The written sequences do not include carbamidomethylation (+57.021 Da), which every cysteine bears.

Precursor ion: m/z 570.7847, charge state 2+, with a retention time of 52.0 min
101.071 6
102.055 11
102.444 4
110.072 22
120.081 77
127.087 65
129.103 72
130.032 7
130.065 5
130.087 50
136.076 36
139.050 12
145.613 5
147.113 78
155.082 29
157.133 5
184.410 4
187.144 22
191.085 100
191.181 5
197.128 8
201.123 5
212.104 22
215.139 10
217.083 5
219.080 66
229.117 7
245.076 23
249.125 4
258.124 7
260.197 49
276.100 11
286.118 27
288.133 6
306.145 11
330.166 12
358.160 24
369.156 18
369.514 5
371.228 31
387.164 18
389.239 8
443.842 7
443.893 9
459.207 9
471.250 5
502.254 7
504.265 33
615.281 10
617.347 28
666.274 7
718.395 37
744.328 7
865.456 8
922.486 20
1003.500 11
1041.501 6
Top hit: M(ox)AGFTLDELK [firm]
PTMs: oxidation on M1 | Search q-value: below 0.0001 | Protein match: Cysteine--tRNA ligase (cysS, A0A0B7GS82) | Position in protein: 165-174 | Measured neutral mass: 1139.555 Da | Residues whose order the peaks leave open: M1-A2
Identified fragments:
191.085: a2
147.113: y1
120.081: imm. F
129.103: y1-H2O
219.080: b2
130.087: y1-NH3
260.197: y2
718.395: y6
504.265: y4
371.228: y3-H2O
155.082: b2-CH4SO
617.347: y5
358.160: int LDE
245.076: int DE
212.104: b3-CH4SO
187.144: int TL-CO
922.486: y8
330.166: int TLD
276.100: b3
306.145: int GFT
102.055: imm. E
215.139: int TL
459.207: int TLDE
197.128: int TL-H2O
865.456: y7
389.239: y3
229.117: int LD
288.133: int GFT-H2O
201.123: int LD-CO
217.083: int DE-CO

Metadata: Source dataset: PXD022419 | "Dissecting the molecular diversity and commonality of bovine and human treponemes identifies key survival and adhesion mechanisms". Experimental condition: material: cell pellet. Proteins were subjected to digestion with trypsin. Which instrument? Q Exactive.